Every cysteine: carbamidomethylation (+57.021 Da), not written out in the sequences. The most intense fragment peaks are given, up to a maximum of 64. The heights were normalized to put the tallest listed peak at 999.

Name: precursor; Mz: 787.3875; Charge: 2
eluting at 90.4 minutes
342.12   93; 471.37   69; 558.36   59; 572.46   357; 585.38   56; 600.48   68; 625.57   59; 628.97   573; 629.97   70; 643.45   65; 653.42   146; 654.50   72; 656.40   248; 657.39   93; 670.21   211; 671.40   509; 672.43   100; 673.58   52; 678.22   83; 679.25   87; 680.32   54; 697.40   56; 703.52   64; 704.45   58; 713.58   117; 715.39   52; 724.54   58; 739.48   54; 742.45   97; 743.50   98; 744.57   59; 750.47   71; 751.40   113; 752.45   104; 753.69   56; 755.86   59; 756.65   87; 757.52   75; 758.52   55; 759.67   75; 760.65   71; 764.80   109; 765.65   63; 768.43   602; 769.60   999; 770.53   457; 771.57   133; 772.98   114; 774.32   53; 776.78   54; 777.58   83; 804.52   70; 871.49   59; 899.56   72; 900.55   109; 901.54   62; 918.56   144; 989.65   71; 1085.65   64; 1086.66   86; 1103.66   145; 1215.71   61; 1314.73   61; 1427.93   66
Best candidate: [Formyl]-EALENANTNTEVLK
ID confidence: 90%
Close rivals: none
Elemental formula: C65H108N18O27; Precursor error: -1.7 ppm; Share of listed intensity explained: 22%; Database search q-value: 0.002; Measured neutral mass: 1572.760 Da
Peak assignments: 342.12: b3, 572.46: y5-NH3, 585.38: b5, 656.40: b6, 657.39: b6 M+1, 703.52: y6, 742.45: a7, 804.52: y7, 871.49: b8, 900.55: y8-H2O, 918.56: y8, 989.65: y9, 1085.65: y10-H2O, 1086.66: y10-NH3 or b10, 1103.66: y10, 1314.73: b12

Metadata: organism=Homo sapiens. Sample details: material: carotid atherosclerotic plaque tissue; clinical group: carotid atherosclerosis; method: SDS-PAGE in-gel tryptic digest, label-free LC-MS/MS; fraction: gel band 15. Enzyme: trypsin. For these spectra the fragmentation method was CID. Fragment masses are of low resolution, good to about 0.5 m/z.